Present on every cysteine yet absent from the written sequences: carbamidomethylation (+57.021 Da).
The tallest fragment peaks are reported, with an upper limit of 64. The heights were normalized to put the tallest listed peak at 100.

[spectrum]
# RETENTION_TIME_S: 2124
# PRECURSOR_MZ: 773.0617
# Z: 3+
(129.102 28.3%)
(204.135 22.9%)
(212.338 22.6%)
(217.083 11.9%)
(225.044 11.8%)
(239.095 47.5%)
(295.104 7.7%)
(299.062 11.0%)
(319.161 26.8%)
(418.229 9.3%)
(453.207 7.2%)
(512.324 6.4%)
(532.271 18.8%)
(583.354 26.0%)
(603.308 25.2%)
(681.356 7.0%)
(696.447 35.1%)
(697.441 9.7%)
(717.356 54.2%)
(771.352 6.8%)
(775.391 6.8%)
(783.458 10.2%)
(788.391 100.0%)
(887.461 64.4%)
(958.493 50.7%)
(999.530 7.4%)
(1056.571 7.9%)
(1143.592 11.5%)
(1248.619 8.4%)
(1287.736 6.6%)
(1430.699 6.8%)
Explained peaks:
* 204.135 = y(2) +GK
* 319.161 = y(3) +D
* 418.229 = y(4) +V
* 532.271 = y(5) +N
* 603.308 = y(6) +A
* 717.356 = y(7) +N
* 788.391 = y(8) +A
* 887.461 = y(9) +V
* 958.493 = y(10) +A
* 512.324 = b(5)
* 583.354 = b(6) +A
* 696.447 = b(7) +L
* 783.458 = b(8) +S
* 999.530 = b(10) +TD
* 1056.571 = b(11) +G
* 1143.592 = b(12) +S
* 1430.699 = b(15) +SEA
* 129.102 = y(1)-18
* 771.352 = y(8)-17
* 217.083 = int(TD)
Putative peptide: KIAQAALSTDGSSEAVANANVDGK (confident)
Formula: C95H161N29O38
Calculated monoisotopic mass: 2316.1557 Da
Error: +3.3 ppm
Matched intensity: 78%
Backbone bonds with an ion: 16 of 23
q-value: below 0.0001
Source protein: Elongation factor Ts (tsf, Q57CX8)
Organism: Brucella abortus
Measured neutral mass: 2316.163 Da
Order not fixed by the main ion series: K1-A5, T9-D10, S13-E14, G23-K24

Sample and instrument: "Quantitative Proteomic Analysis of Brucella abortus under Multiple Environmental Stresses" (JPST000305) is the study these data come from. The sample under study is from Brucella abortus. Sample details: strain: 104-M; material: cells. The sample was digested using trypsin. Acquisition instrument: Q Exactive.